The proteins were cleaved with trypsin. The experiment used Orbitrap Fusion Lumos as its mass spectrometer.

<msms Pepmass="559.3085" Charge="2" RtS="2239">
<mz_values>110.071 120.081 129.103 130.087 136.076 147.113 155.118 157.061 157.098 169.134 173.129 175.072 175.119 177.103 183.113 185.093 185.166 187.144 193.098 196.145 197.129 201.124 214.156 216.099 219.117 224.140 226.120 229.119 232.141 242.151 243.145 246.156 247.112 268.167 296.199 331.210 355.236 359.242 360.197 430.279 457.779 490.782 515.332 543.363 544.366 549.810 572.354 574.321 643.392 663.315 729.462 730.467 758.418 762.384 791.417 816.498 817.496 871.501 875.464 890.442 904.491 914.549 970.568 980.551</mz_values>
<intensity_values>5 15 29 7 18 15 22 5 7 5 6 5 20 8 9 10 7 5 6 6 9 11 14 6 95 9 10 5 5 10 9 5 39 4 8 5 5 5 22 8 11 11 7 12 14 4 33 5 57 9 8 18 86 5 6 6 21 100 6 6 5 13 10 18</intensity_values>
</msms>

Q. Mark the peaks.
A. 129.103: internal-GV-CO; 157.098: internal-GV; 175.119: y1; 183.113: b2-CH4SO; 201.124: internal-LN(deam)-CO; 219.117: a2; 229.119: internal-LN(deam); 247.112: b2; 296.199: b3-CH4SO; 359.242: y3; 360.197: b3; 515.332: y5; 572.354: y6; 643.392: y7; 758.418: y8; 871.501: y9; 970.568: y10

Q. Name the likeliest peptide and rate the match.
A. M(ox)VLN(deam)AGGVALR - 0.99

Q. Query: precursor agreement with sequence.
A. The m/z should be 559.3053 in theory, so the error is +5.6 ppm.

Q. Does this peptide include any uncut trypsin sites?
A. None present.

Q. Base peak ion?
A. The signal at m/z 871.501 corresponds to y9, namely the last 9 residues (LNAGGVALR), charge 1+.